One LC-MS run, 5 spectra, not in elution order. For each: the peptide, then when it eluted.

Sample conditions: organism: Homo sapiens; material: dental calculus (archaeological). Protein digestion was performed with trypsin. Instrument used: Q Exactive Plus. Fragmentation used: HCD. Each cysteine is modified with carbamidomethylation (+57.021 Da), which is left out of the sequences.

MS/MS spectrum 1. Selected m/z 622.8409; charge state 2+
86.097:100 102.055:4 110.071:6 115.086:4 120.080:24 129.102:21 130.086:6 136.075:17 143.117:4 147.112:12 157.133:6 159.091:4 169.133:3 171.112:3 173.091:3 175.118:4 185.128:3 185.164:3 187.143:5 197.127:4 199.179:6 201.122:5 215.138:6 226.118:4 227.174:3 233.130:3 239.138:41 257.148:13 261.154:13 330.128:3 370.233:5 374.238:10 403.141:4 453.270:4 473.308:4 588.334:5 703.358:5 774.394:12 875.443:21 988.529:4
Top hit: (+42.01)-TLLTADDVLNK
Estimated confidence: 99%
What each peak is: {"147.112": "y1", "261.154": "y2", "374.238": "y3", "473.308": "y4", "588.334": "y5", "703.358": "y6", "774.394": "y7", "875.443": "y8", "988.529": "y9", "257.148": "b2", "370.233": "b3", "129.102": "y1-H2O", "130.086": "y1-NH3", "239.138": "b2-H2O", "453.270": "b4-H2O", "173.091": "int. TA", "187.143": "int. LT-CO", "197.127": "int. LT-H2O", "199.179": "int. LL-CO", "215.138": "int. LT", "227.174": "int. LL", "330.128": "int. DDV", "403.141": "int. TADD", "86.097": "immonium L/I"}
tR = 106.2 min

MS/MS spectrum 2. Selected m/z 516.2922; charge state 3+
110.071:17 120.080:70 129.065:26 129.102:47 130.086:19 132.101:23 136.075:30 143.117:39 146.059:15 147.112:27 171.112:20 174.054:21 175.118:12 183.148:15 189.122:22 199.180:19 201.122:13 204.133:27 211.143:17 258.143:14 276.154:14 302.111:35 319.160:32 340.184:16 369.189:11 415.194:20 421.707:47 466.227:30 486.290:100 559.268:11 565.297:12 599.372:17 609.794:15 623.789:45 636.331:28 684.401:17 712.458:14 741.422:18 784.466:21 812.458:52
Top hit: SLRVLDGAVAVFDGK
Estimated confidence: 99%
What each peak is: {"147.112": "y1", "204.133": "y2", "319.160": "y3", "466.227": "y4", "565.297": "y5", "636.331": "y6", "201.122": "b2", "684.401": "b6", "741.422": "b7", "812.458": "b8", "129.102": "y1-H2O", "130.086": "y1-NH3", "784.466": "a8", "120.080": "immonium F"}
tR = 98.7 min

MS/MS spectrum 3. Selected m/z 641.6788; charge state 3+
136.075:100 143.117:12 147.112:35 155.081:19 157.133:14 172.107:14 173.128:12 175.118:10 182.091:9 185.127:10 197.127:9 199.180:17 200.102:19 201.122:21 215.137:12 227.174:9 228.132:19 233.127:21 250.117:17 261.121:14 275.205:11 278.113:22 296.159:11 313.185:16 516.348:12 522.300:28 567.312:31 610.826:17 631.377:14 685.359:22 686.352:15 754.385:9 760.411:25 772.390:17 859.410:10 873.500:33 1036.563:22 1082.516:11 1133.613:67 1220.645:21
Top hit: QALINYSPYLEDQIKK
Estimated confidence: 99%
What each peak is: {"147.112": "y1", "275.205": "y2", "516.348": "y4", "631.377": "y5", "760.411": "y6", "873.500": "y7", "1036.563": "y8", "1133.613": "y9", "567.312": "y9 2+", "1220.645": "y10", "610.826": "y10 2+", "200.102": "b2", "313.185": "b3", "182.091": "b2-H2O", "296.159": "b3-NH3", "522.300": "b5-H2O", "685.359": "b6-H2O", "686.352": "b6-NH3", "772.390": "b7-H2O", "172.107": "a2", "157.133": "int. AL-CO", "185.127": "int. AL", "199.180": "int. LI-CO", "227.174": "int. LI", "228.132": "int. IN", "233.127": "int. PY-CO", "250.117": "int. NY-CO", "261.121": "int. PY", "278.113": "int. NY", "136.075": "immonium Y"}
tR = 92.3 min

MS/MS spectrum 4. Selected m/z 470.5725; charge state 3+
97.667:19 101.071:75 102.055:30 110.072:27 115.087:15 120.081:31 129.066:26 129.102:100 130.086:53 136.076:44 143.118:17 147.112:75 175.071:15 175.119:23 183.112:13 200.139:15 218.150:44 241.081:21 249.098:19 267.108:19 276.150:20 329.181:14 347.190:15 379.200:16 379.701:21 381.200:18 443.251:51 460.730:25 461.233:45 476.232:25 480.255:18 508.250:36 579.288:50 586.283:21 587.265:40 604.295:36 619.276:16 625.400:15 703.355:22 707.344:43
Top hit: GAEHLAQVQEEAK
Estimated confidence: 99%
What each peak is: {"147.112": "y1", "218.150": "y2", "347.190": "y3", "476.232": "y4", "604.295": "y5", "703.355": "y6", "129.066": "b2", "508.250": "b5", "579.288": "b6", "707.344": "b7", "129.102": "y1-H2O", "130.086": "y1-NH3", "200.139": "y2-H2O", "329.181": "y3-H2O", "586.283": "y5-H2O", "587.265": "y5-NH3", "101.071": "a2", "480.255": "a5", "249.098": "int. EH-H2O", "267.108": "int. EH", "102.055": "immonium E", "110.072": "immonium H"}
tR = 30.7 min

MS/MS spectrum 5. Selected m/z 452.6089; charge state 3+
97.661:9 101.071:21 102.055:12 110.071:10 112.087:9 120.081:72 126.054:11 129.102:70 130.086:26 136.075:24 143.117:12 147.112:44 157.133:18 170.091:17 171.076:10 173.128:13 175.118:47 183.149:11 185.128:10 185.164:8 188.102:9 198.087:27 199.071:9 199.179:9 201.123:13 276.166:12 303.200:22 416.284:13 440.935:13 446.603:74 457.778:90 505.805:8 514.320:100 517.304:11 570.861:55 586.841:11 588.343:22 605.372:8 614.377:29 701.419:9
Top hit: QSILGRIAQLTR
Estimated confidence: 99%
What each peak is: {"175.118": "y1", "276.166": "y2", "517.304": "y4", "588.343": "y5", "457.778": "y8 2+", "514.320": "y9 2+", "570.861": "y10 2+", "614.377": "y11 2+", "505.805": "y9-NH3 2+", "605.372": "y11-H2O 2+", "198.087": "b2-H2O", "199.071": "b2-NH3", "101.071": "a1", "188.102": "a2", "446.603": "p-H2O 3+", "157.133": "int. IA-CO", "173.128": "int. SI-CO", "185.128": "int. IA", "201.123": "int. SI", "112.087": "immonium R-NH3"}
tR = 98.0 min